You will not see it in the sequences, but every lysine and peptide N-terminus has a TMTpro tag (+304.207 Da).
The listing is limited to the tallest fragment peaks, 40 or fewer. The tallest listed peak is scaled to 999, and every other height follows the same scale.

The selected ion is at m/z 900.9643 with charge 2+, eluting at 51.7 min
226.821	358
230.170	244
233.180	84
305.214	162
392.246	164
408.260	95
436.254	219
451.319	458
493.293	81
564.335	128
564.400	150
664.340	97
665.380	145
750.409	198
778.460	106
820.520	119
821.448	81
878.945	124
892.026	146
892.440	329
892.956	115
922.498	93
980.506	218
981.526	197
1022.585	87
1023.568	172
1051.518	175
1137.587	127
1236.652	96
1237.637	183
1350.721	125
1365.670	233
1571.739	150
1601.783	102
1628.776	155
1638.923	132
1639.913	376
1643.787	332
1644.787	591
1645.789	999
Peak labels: 305.214 cleaved tag; 408.260 a1; 436.254 b1; 664.340 b3; 750.409 y6; 821.448 y7; 922.498 y8; 1051.518 b7; 1137.587 y10; 1365.670 y12
Peptide call: MNNNTTAPTYTLR
Match confidence: 0.90
Formula: C70[13C]7H126N20[15N]2O25S
Mass error: -1.1 ppm
Share of listed intensity explained: 18%
Bond coverage: 5 of 12
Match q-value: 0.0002
Residues whose order the peaks leave open: N4-T5, P8-R13
Probable co-eluting peptide: STATLSDQQIK/2 at m/z 900.52, with 451.319 y1; 493.293 b2; 564.400 y2; 665.380 b4; 778.460 b5; 820.520 y4; 1022.585 y6

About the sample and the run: Proteolysis: trypsin. Measured on Orbitrap Fusion Lumos.